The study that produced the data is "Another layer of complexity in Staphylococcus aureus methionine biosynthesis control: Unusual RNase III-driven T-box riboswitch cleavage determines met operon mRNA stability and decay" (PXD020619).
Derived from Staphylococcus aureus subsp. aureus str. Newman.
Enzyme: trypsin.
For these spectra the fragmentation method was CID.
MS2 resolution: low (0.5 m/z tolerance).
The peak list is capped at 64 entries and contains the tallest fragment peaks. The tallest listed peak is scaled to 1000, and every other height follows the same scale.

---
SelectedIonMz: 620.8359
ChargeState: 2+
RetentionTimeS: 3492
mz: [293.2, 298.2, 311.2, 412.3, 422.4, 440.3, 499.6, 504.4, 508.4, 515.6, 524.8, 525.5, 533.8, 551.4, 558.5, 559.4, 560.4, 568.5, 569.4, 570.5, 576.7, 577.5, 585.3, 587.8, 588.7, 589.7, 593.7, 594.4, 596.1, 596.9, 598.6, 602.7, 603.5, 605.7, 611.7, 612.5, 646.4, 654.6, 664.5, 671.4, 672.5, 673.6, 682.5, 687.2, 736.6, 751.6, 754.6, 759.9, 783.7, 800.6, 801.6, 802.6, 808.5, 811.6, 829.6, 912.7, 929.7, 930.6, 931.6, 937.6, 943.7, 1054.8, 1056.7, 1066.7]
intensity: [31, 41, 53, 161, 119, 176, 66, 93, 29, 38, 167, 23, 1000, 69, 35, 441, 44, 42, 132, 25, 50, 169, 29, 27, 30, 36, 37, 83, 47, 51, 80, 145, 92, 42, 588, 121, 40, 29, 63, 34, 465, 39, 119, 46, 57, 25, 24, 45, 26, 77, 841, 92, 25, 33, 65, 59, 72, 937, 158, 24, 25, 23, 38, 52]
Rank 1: SSK[+8.0142]EELFNLR[+10.0083] (confidence 99%)
Modified residues: a heavy SILAC label on K3 and a heavy SILAC label on R10
Theoretical neutral mass: 1239.6578 Da
Mass error: -0.5 ppm
Explained intensity: 75%
Bond coverage: 9 of 9
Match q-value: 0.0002
Protein: Large ribosomal subunit protein uL29 (rpmC, P66172)
Organism: Staphylococcus aureus
Precursor neutral mass: 1239.657 Da
Residues the ladder does not order: none
Labelled peaks: y2 at 298.2 | y3 at 412.3 | y4 at 559.4 | y5 at 672.5 | y6 at 801.6 | y7 at 930.6 | y8 at 1066.7 | y8^2 at 533.8 | y9^2 at 577.5 | b3 at 311.2 | b4 at 440.3 | b5 at 569.4 | b6 at 682.5 | b7 at 829.6 | b9 at 1056.7 | y7-18 at 912.7 | b3-18 at 293.2 | b4-18 at 422.4 | b5-18 at 551.4 | b6-18 at 664.5 | p-18^2 at 611.7 | y4 13C at 560.4 | b5 13C at 570.5 | y5 13C at 673.6 | y6 13C at 802.6 | y7 13C at 931.6